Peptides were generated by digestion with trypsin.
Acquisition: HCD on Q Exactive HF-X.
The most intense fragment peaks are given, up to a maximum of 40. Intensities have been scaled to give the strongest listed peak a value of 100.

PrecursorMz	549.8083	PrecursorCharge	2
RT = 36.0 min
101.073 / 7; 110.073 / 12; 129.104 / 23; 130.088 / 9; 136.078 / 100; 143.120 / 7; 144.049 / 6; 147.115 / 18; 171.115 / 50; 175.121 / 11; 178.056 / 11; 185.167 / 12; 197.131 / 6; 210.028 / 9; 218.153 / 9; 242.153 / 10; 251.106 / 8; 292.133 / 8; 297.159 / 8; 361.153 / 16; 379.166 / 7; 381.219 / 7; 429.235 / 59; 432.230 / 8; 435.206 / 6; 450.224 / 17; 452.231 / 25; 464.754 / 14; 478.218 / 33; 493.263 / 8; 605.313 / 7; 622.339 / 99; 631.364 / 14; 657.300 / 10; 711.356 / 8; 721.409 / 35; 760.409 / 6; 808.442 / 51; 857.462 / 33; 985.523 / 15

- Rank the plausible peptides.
  1. LGAPEHLYAK: high

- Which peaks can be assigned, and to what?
  * 110.073 = imm(H)
* 129.104 = y1-H2O
* 130.088 = y1-NH3
* 136.078 = imm(Y)
* 143.120 = a2
* 147.115 = y1
* 171.115 = b2
* 218.153 = y2
* 242.153 = b3
* 381.219 = y3
* 429.235 = y7(2+)
* 432.230 = b8-H2O(2+)
* 435.206 = int. APEH
* 464.754 = y8(2+)
* 493.263 = y9(2+)
* 605.313 = b6
* 631.364 = y5
* 711.356 = int. PEHLYA
* 760.409 = y6
* 857.462 = y7
* 985.523 = y9

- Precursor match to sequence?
  Theory gives m/z 549.8007; the error is then +13.7 ppm.

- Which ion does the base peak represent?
  Peak m/z 136.078 -> imm(Y): the immonium ion of tyrosine.

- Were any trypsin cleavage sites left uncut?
  Count: 0.

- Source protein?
  NH(3)-dependent NAD(+) synthetase (nadE, A0AAW8RAD0, Carnobacterium divergens), residues 200 to 209.